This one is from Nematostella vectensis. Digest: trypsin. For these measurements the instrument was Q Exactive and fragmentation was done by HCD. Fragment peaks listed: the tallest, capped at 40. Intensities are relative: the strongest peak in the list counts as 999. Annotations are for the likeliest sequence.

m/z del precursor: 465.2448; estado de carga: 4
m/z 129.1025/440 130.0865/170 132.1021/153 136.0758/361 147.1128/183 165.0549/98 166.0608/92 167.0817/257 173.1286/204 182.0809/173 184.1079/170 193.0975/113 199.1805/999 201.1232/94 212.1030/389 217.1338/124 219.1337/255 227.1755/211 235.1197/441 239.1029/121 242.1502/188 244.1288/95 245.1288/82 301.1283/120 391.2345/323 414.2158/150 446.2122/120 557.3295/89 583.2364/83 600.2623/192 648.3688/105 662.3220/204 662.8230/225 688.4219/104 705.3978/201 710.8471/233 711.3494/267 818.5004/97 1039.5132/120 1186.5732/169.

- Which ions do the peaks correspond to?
  y1 +K 147.11; y3 +PF 391.23; y5 +KE 648.37; y8 +FED 1039.51; y9 +F 1186.57; y10 2+ +H 662.32; y11 2+ +P 710.85; b2 +LI 227.18; y1-H2O 129.10; y1-NH3 130.09; a2 199.18; internal-PNPH 446.21; y10 2+ isotope 662.82; y11 2+ isotope 711.35

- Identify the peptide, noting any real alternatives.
  LIPNPHFFEDKEPFK (99%)

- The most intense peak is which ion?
  mz=199.1805; ion=a2; description=the first 2 residues (LI), charge 1+, minus CO